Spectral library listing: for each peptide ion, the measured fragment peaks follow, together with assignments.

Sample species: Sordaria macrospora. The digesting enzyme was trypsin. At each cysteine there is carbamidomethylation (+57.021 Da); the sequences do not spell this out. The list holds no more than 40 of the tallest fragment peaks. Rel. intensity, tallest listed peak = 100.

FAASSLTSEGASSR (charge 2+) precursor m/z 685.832
110.07,3
120.08,44 "F immonium"
129.10,3
131.12,3
159.08,6 "int. AS"
175.12,5 "y(1)"
191.12,40 "a(2)"
219.11,72 "b(2)"
223.15,5
228.10,6
242.15,4
245.13,4 "y(2)-NH3"
251.15,4
270.14,3
290.15,18 "b(3)"
332.16,5 "y(3)-NH3"
349.18,10 "y(3)"
359.17,5 "b(4)-H2O"
375.17,5
377.18,5 "b(4)"
401.22,4
412.22,4
420.22,3 "y(4)"
446.20,4 "b(5)-H2O"
477.24,29 "y(5)"
606.28,16 "y(6)"
693.32,49 "y(7)"
776.35,5 "y(8)-H2O"
794.36,100 "y(8)"
907.45,42 "y(9)"
976.47,13 "y(10)-H2O"
994.48,46 "y(10)"
1045.49,4
1063.50,7 "y(11)-H2O"
1081.51,58 "y(11)"
1120.59,5
1129.49,5
1134.53,4 "y(12)-H2O"
1152.55,41 "y(12)"
1223.59,7 "y(13)"
Posterior probability: 99%

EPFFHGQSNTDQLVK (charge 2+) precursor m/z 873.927
120.08,20
129.10,11 "y(1)-H2O"
130.09,10 "y(1)-NH3"
147.11,19 "y(1)"
246.18,18 "y(2)"
356.16,7 "b(3)-H2O"
359.27,8 "y(3)"
470.30,7 "y(4)-NH3"
487.32,13 "y(4)"
564.25,8 "b(10)-H2O++"
612.29,16
613.81,20 "y(11)++"
621.76,8 "b(11)-H2O++"
630.29,7
640.29,21 "b(5)-H2O"
658.30,8 "b(5)"
687.34,11 "y(12)++"
697.31,7 "b(6)-H2O"
742.33,7 "b(13)-H2O++"
760.88,6 "y(13)++"
809.40,14 "y(14)++"
825.37,19 "b(7)-H2O"
855.92,7
856.41,8
864.92,100 "parent-H2O++"
904.48,15 "y(8)"
912.40,7 "b(8)-H2O"
1026.44,11 "b(9)-H2O"
1032.53,6 "y(9)"
1089.55,63 "y(10)"
1127.48,7 "b(10)-H2O"
1226.61,34 "y(11)"
1242.52,28 "b(11)-H2O"
1260.52,7 "b(11)"
1370.57,27 "b(12)-H2O"
1373.68,8 "y(12)"
1388.59,9 "b(12)"
1483.65,20 "b(13)-H2O"
1501.67,6 "b(13)"
1582.73,9 "b(14)-H2O"
Posterior probability: 99%

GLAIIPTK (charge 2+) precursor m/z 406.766
70.07,3 "P immonium"
86.10,38 "L/I immonium"
126.44,1
129.10,3 "y(1)-H2O"
130.09,1 "y(1)-NH3"
143.12,100 "a(2)"
147.11,8 "y(1)"
157.13,10 "int. LA-CO"
171.11,41 "b(2)"
185.13,12 "int. LA"
196.41,1
197.13,3
199.11,5 "int. PT"
199.18,3
211.14,1 "int. IP"
230.15,1 "y(2)-H2O"
242.15,10 "b(3)"
248.16,6 "y(2)"
298.21,2 "int. LAI"
327.20,6 "y(3)-H2O"
327.24,1
345.21,73 "y(3)"
385.26,2
397.76,1 "parent-H2O++"
440.28,1 "y(4)-H2O"
458.30,19 "y(4)"
498.34,1
571.38,5 "y(5)"
586.29,1
642.42,24 "y(6)"
Posterior probability: 99%